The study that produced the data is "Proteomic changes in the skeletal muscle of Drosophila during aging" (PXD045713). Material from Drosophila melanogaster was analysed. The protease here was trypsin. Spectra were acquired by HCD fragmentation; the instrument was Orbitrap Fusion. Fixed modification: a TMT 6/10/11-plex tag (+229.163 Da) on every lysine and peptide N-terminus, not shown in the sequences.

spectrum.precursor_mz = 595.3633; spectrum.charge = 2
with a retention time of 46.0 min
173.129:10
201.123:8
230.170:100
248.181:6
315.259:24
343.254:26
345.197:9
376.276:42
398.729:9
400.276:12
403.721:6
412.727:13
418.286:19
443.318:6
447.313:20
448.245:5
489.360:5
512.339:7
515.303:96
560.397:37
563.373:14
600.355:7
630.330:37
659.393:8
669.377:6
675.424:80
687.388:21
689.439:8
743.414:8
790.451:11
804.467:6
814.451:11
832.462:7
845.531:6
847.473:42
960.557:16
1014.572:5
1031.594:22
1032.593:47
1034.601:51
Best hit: IGDDIAK, 99%
Mods: only the fixed ones
Calculated monoisotopic mass: 1188.7120 Da
Precursor error: +0.1 ppm
Intensity explained: 63%
Backbone bonds with an ion: 6 of 6
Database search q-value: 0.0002
Source protein: Large ribosomal subunit protein uL11 (RpL12, Q4V5X9)
Organism: Drosophila melanogaster
Order not shown by the fragments: none
Interpreted peaks:
173.129:10 (?)
201.123:8 (?)
230.170:100 (intact tag)
248.181:6 (?)
315.259:24 (a1)
343.254:26 (b1)
345.197:9 (?)
376.276:42 (y1)
398.729:9 (?)
400.276:12 (b2)
403.721:6 (?)
412.727:13 (?)
418.286:19 (?)
443.318:6 (?)
447.313:20 (y2)
448.245:5 (?)
489.360:5 (?)
512.339:7 (?)
515.303:96 (b3)
560.397:37 (y3)
563.373:14 (?)
600.355:7 (?)
630.330:37 (b4)
659.393:8 (?)
669.377:6 (?)
675.424:80 (y4)
687.388:21 (?)
689.439:8 (?)
743.414:8 (b5)
790.451:11 (y5)
804.467:6 (?)
814.451:11 (b6)
832.462:7 (?)
845.531:6 (?)
847.473:42 (y6)
960.557:16 (?)
1014.572:5 (?)
1031.594:22 (?)
1032.593:47 (?)
1034.601:51 (?)